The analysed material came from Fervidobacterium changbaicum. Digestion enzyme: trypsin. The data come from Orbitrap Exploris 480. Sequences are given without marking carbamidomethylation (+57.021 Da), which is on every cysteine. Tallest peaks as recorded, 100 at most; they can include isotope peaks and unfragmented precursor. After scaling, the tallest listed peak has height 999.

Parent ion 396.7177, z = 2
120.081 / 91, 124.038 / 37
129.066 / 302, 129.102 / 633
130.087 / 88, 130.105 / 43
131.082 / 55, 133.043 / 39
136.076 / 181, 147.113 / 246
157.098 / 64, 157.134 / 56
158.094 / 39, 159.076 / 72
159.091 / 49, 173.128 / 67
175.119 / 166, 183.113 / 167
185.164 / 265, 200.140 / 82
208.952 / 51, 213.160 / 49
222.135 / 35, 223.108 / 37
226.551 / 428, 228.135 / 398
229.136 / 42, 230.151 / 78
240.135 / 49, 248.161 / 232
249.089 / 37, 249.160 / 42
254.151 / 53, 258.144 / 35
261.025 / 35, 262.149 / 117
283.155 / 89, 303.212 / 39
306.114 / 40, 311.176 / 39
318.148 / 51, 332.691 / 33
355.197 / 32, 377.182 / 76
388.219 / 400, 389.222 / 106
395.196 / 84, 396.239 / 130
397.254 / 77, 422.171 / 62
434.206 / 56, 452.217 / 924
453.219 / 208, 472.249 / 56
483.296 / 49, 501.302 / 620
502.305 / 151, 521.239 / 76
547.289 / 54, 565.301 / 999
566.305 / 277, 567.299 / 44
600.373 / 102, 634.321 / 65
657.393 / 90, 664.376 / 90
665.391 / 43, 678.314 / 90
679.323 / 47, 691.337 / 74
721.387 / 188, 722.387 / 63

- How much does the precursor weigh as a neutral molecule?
  Mass (neutral) 791.421 Da, computed as (m/z − 1.00728) × 2.

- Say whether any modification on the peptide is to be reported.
  Yes, it has oxidation on M6.

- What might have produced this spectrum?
  AGVIGM(ox)TK
Confidence: 0.99

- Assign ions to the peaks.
  129.066 b2 | 129.102 y1-H2O | 130.087 y1-NH3 | 130.105 y1-H2O isotope | 147.113 y1 | 157.098 int(GV) | 185.164 int(VI-CO) | 200.140 a3 | 213.160 int(VI) | 228.135 b3 | 229.136 b3 isotope | 230.151 y2-H2O | 248.161 y2 | 249.089 int(M(ox)T) | 283.155 y5^2 | 306.114 int(GM(ox)T) | 318.148 int(IGM(ox)) | 332.691 y6^2 | 377.182 y3-H2O | 388.219 y4-CH4SO | 389.222 y4-CH4SO isotope | 434.206 y4-H2O | 452.217 y4 | 453.219 y4 isotope | 501.302 y5-CH4SO | 502.305 y5-CH4SO isotope | 547.289 y5-H2O | 565.301 y5 | 566.305 y5 isotope | 600.373 y6-CH4SO | 657.393 y7-CH4SO | 664.376 y6 | 721.387 y7 | 722.387 y7 isotope

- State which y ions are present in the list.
  y1, y2, y4, y5, y6 and y7.

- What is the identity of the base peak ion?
  At m/z 565.301 the ion is y5, which denotes the last 5 residues (IGMTK), charge 1+.